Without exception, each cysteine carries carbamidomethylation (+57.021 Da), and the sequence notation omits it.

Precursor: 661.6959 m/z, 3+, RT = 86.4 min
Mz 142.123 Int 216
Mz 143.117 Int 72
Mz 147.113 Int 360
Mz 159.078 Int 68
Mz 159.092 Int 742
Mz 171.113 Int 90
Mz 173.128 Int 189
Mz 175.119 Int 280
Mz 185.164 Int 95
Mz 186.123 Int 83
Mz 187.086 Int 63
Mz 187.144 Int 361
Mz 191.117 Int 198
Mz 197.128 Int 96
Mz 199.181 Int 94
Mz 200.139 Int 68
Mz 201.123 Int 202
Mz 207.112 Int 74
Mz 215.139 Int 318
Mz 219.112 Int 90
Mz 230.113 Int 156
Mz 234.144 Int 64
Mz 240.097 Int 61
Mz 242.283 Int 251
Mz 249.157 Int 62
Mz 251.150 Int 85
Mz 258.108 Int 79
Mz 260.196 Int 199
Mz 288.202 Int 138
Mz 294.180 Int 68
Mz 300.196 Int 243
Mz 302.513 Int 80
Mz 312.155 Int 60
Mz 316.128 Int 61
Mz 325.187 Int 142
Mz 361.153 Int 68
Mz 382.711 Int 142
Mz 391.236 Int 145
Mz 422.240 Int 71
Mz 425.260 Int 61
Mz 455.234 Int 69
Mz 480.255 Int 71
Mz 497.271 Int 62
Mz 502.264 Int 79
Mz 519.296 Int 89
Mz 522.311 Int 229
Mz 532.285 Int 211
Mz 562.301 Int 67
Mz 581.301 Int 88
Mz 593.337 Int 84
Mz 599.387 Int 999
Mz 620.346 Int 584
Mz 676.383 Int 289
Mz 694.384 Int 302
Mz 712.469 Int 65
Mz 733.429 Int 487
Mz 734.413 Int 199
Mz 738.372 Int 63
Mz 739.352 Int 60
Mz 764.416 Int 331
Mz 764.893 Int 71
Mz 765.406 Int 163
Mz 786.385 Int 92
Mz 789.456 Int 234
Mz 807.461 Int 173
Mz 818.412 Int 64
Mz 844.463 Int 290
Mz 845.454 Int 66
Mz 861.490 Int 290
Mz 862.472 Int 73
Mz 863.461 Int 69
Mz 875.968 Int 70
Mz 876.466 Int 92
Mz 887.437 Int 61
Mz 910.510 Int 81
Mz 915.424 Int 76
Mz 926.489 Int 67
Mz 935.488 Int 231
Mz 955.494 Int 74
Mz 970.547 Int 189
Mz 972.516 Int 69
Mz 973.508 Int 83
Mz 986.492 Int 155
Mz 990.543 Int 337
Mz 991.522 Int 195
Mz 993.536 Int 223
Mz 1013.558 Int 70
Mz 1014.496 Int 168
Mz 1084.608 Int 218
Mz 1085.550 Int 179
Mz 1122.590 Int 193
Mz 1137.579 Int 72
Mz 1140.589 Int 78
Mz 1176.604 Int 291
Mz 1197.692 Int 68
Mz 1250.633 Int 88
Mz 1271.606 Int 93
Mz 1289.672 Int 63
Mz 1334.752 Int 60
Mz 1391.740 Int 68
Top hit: ITQIHTIWEQLTQMLK (99%)
Mods: none; Calculated mass: 1982.0659 Da; Neutral mass: 1982.066 Da; Order not fixed by the main ion series: Q3-I4
Peak identities:
147.11,y1
159.09,W immonium
187.14,a2
197.13,b2-18
215.14,b2
230.11,int TQ
240.10,int EQ-18
251.15,int IH
258.11,int EQ
260.20,y2
316.13,int WE
325.19,b3-18
361.15,int TQM
391.24,y3
422.24,y7-18(2+)
480.26,int TQIH
497.27,b8(2+)
502.26,y4-17
519.30,y4
593.34,b5
620.35,y5
676.38,b6-18
694.38,b6
733.43,y6
764.42,y12(2+)
789.46,b7-18
807.46,b7
844.46,y7-17
861.49,y7
875.97,y14-18(2+)
876.47,y14-17(2+)
926.49,y15-18(2+)
935.49,y15(2+)
972.52,y8-18
973.51,y8-17
990.54,y8
993.54,b8
1122.59,b9
1176.60,y9
1250.63,b10
1289.67,y10
Probable second peptide in the scan: LSEATFHIADWLPTLLR/3 at m/z 661.70, with y1 175.12, b2 201.12, y2 288.20, y5 599.39, y6 712.47, y9 1084.61, y10 1197.69, b11 1271.61, y11 1334.75

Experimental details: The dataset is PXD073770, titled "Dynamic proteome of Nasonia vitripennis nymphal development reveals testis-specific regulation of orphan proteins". In terms of species, the sample is from Nasonia vitripennis. Digested with trypsin. The spectra were recorded on Q Exactive HF.